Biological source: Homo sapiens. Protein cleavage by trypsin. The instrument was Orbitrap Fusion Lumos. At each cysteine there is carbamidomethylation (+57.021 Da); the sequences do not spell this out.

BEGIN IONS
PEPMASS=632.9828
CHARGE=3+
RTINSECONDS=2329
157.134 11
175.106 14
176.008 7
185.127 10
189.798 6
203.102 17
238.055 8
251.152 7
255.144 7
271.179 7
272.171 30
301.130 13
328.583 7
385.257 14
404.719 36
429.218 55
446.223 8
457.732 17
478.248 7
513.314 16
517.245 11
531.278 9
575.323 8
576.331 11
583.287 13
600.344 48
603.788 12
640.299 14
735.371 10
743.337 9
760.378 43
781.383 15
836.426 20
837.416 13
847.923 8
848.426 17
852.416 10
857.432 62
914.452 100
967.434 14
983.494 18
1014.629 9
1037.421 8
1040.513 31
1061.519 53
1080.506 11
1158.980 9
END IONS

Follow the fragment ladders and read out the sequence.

A neutral mass of 1895.927 Da follows from the precursor at m/z 632.9828 with charge 3+.

The y series goes from the C-terminus, and its starting value is water plus a proton (19.018):
y2 272.171: +253.153 = possibly P + R
y3 385.257: +113.086 = L/I
y4 513.314: +128.057 = Q
y5 600.344: +87.030 = S
y6 760.378: +160.034 = C(+57.02)
y7 857.432: +97.054 = P
y8 914.452: +57.020 = G
y9 1061.519: +147.067 = F
MH+ - last y ion: 835.41 = a stretch of undetermined residues

b series read N-terminus first; origin at a proton (1.007):
b2 203.102: +202.095 = possibly A + M, or T + T
b4 446.223: +243.121 = possibly D + K, or R + S
b5 583.287: +137.064 = H
b6 640.299: +57.012 = G
b8 836.426: +196.127 = possibly P + V
b9 983.494: +147.068 = F
b10 1040.513: +57.019 = G

From these steps alone: [gap 202.095][gap 243.121]HG[gap 196.127]FGPCSQL[gap 253.153]. L is written for L/I.

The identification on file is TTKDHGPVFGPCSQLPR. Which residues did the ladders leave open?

TT weighs 202.095, for the gap of 202.095.
KD weighs 243.122, for the gap of 243.121.
PV weighs 196.121, for the gap of 196.127.
PR weighs 253.154, for the gap of 253.153.
Whole peptide: calculated 1895.931 Da, measured 1895.927.

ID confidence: almost certain
Peak labels:
175.106 a2
203.102 b2
255.144 y2-17
272.171 y2
385.257 y3
429.218 y7(2+)
446.223 b4
457.732 y8(2+)
513.314 y4
583.287 b5
600.344 y5
640.299 b6
760.378 y6
836.426 b8
847.923 y15(2+)
848.426 y15(2+) 13C
857.432 y7
914.452 y8
983.494 b9
1040.513 b10
1061.519 y9